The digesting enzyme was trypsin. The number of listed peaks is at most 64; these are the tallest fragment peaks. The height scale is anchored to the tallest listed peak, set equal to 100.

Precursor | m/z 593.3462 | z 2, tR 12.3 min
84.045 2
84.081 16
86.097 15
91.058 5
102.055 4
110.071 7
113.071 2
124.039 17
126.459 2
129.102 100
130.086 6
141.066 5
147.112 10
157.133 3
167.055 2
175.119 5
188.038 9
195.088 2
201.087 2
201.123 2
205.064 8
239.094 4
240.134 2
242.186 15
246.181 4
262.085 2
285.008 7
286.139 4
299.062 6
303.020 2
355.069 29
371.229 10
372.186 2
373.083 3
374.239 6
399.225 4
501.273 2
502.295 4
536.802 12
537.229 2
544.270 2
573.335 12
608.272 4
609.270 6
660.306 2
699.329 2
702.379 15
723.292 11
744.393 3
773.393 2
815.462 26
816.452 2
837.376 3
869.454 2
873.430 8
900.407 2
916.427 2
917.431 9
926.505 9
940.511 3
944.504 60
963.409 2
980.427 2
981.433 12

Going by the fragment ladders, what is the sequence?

The precursor's neutral mass is 1184.678 Da, given m/z 593.3462 and charge 2+.

y series, reading in from the C-terminus, initial value water plus a proton (19.018):
y1 147.112: +128.094 = K
y2 246.181: +99.069 = V
y(n) 374.239: +128.058 = possibly Q, or A + G
y(n) 502.295: +128.056 = Q
y(n) 573.335: +71.040 = A
y(n) 702.379: +129.044 = E
y(n) 815.462: +113.083 = L/I
y(n) 944.504: +129.042 = E
Remainder from the last y ion to MH+: 241.18 = possibly K + L/I

The b ions, taken from the N-terminus, build up from a proton (1.007):
b2 242.186: +241.179 = possibly K + L/I
b3 371.229: +129.043 = E
b(n) 940.511: +569.282 = an unread stretch
Interval from the last b ion to the full peptide (MH+ less H2O): 227.16 = possibly K + V

The steps fix <gap 241.179>ELEAQ<gap 128.058>VK, where a mass stands for residues that they leave open. Any L could be I.

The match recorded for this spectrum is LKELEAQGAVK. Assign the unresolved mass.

Gap 241.179 -> LK (241.179)
Gap 128.058 -> GA (128.059)
Total: 1184.676 Da calculated, 1184.678 Da from the precursor.

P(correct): 0.99
Peaks accounted for: 147.11 [y1]; 246.18 [y2]; 374.24 [y4]; 502.30 [y5]; 573.34 [y6]; 702.38 [y7]; 815.46 [y8]; 944.50 [y9]; 536.80 [y10(2+)]; 242.19 [b2]; 371.23 [b3]; 940.51 [b9]; 129.10 [y1-18]; 130.09 [y1-17]; 399.23 [y8-18(2+)]; 926.51 [y9-18]; 84.05 [Imm-E-18]; 84.08 [Imm-K-17]; 86.10 [Imm-L/I]; 102.06 [Imm-E]
Likely also present: GM[Oxidation]GSIDAM[Oxidation]QDK (2+, m/z 592.75): 205.06 [b2]; 262.09 [b3]; 537.23 [y4]; 608.27 [y5]; 723.29 [y6]